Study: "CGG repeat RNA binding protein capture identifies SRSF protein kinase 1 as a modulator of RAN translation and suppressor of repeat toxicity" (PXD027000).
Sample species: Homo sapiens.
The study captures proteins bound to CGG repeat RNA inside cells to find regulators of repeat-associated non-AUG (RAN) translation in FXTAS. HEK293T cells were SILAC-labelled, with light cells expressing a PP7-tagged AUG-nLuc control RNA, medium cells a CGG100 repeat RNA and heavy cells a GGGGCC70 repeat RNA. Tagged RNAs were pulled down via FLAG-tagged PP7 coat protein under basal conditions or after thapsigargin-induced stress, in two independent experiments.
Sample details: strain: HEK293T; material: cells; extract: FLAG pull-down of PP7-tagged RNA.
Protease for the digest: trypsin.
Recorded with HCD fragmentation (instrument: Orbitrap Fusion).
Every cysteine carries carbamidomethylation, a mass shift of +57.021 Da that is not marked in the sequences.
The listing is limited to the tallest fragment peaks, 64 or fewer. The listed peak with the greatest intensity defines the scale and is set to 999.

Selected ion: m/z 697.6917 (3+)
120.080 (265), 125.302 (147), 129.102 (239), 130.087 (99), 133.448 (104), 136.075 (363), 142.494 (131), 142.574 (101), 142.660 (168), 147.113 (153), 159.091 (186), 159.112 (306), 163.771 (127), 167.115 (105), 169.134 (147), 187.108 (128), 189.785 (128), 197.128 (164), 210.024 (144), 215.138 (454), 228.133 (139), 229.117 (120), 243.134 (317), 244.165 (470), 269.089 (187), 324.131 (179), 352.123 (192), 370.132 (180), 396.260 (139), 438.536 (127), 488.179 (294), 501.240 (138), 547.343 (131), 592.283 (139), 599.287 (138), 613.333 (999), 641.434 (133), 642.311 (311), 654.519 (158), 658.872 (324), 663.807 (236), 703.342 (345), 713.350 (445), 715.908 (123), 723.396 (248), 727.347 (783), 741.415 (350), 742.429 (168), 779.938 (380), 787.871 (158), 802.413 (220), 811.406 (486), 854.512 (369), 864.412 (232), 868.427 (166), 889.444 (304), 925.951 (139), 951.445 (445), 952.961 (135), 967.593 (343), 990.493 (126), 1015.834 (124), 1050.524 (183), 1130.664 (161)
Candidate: ELLNPVVEFVSHPSTTCR[+6.0201], 0.99
Elemental formula: C85[13C]6H145N25O29S | Backbone bonds with an ion: 10 of 17 | Protein: DNA-dependent protein kinase catalytic subunit (PRKDC, P78527) | Protein's organism: Homo sapiens
Ion assignments: [(727.347, "y6"), (811.406, "y14 2+"), (215.138, "a2"), (713.350, "y12 2+"), (951.445, "y8"), (243.134, "b2"), (120.080, "immonium F"), (663.807, "y11 2+"), (864.412, "y7"), (802.413, "y14-H2O 2+"), (1050.524, "y9"), (868.427, "y15 2+"), (599.287, "y10 2+")]